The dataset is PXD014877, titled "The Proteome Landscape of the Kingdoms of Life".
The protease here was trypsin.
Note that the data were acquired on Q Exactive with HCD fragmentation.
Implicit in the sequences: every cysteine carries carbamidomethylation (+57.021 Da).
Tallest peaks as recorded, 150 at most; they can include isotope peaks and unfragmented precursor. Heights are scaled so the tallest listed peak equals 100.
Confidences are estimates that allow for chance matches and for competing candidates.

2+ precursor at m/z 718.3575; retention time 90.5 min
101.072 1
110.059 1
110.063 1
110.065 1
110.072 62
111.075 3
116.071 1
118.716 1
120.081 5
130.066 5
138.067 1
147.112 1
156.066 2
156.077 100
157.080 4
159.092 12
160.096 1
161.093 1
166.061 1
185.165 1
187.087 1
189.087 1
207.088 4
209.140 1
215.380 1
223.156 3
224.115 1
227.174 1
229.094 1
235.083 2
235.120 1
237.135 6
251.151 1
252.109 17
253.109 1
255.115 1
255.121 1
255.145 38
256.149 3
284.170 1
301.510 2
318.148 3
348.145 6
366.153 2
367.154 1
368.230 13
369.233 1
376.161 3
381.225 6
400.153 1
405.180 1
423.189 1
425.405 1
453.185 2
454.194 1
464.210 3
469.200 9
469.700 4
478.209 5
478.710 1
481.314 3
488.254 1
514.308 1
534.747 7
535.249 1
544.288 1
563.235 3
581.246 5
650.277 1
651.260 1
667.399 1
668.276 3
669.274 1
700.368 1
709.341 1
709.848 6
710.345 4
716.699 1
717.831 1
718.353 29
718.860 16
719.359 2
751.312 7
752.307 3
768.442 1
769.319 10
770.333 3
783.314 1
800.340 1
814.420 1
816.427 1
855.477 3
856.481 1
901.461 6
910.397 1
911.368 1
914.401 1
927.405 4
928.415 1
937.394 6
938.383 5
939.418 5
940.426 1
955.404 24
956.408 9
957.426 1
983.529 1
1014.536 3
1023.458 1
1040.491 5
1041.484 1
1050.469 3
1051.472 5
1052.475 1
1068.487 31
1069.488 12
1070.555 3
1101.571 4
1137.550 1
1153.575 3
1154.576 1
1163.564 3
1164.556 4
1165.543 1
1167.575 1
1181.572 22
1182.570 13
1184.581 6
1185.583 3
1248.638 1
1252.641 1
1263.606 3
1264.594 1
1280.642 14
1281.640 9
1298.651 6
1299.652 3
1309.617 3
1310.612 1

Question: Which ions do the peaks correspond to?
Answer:
mz,ion
156.077,y1 +H
255.145,y2 +V
368.230,y3 +I
481.314,y4 +I
667.399,y5 +W
768.442,y6 +T
855.477,y7 +S
983.529,y8 +Q
1070.555,y9 +S
1298.651,y11 +NN
252.109,b2 +HN
366.153,b3 +N
453.185,b4 +S
581.246,b5 +Q
668.276,b6 +S
769.319,b7 +T
955.404,b8 +W
478.209,b8(2+)
1068.487,b9 +I
534.747,b9(2+)
1181.572,b10 +I
1280.642,b11 +V
138.067,y1-H2O
237.135,y2-H2O
1167.575,y10-NH3
235.083,b2-NH3
348.145,b3-H2O
563.235,b5-H2O
751.312,b7-H2O
376.161,b7-H2O(2+)
937.394,b8-H2O
938.383,b8-NH3
469.200,b8-H2O(2+)
1050.469,b9-H2O
1163.564,b10-H2O
1164.556,b10-NH3
1263.606,b11-NH3
224.115,a2
927.405,a8
1040.491,a9
1153.575,a10
1252.641,a11
709.848,parent-NH3(2+)
161.093,internal ST-CO
189.087,internal ST
227.174,internal II
229.094,internal NN
488.254,internal STWI
101.072,imm. Q
110.072,imm. H
159.092,imm. W
111.075,imm. H+i
157.080,y1+i
160.096,imm. W+i
256.149,y2+i
367.154,b3+i
369.233,y3+i
469.700,b8-H2O(2+)+i
478.710,b8(2+)+i
535.249,b9(2+)+i
669.274,b6+i
710.345,parent-NH3(2+)+i
856.481,y7+i
928.415,a8+i
956.408,b8+i
1069.488,b9+i
1154.576,a10+i
1182.570,b10+i
1281.640,b11+i
1299.652,y11+i

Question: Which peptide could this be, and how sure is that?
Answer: HNNSQSTWIIVH
Certainty: 0.99